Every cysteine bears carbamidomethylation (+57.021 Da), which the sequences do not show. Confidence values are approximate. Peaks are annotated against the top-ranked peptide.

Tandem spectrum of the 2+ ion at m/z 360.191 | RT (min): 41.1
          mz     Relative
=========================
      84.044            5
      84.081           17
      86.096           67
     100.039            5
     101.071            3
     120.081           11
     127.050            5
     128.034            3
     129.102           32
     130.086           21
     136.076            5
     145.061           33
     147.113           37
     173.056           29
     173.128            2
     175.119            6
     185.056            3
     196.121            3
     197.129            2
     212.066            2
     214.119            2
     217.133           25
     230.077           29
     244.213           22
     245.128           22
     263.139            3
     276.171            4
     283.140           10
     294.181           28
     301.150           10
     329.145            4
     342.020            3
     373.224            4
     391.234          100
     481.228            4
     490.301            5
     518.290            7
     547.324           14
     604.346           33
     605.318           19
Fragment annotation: 147.113 [y1] | 294.181 [y2] | 391.234 [y3] | 490.301 [y4] | 547.324 [y5] | 604.346 [y6] | 173.056 [b2] | 230.077 [b3] | 329.145 [b4] | 129.102 [y1-H2O] | 130.086 [y1-NH3] | 276.171 [y2-H2O] | 373.224 [y3-H2O] | 212.066 [b3-H2O] | 145.061 [a2] | 301.150 [a4] | 197.129 [internal-VP] | 214.119 [internal-GGV] | 217.133 [internal-PF-CO] | 245.128 [internal-PF] | 84.081 [Imm-K-NH3] | 120.081 [Imm-F]
Top candidate: N[+0.9840]GGVPFK
Confidence: high, 99%
PTMs: deamidation on N1
Theoretical neutral mass: 718.3650 Da
Precursor neutral mass: 718.367 Da
Order not fixed by the main ion series: none

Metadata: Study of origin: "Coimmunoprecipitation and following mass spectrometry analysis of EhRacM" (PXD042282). The material is from Entamoeba histolytica HM-1:IMSS. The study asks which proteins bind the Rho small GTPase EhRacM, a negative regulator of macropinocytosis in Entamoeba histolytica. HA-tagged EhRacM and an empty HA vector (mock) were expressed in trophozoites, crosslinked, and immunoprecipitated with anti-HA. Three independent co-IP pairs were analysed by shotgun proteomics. The sample: strain: HM-1:IMSS; material: trophozoites; genotype: HA-EhRacM overexpression; treatment: DSP crosslinking; medium: BIS medium; extract: anti-HA co-immunoprecipitation eluate. Protein digestion was performed with trypsin. The peptides were measured on Orbitrap Fusion Lumos.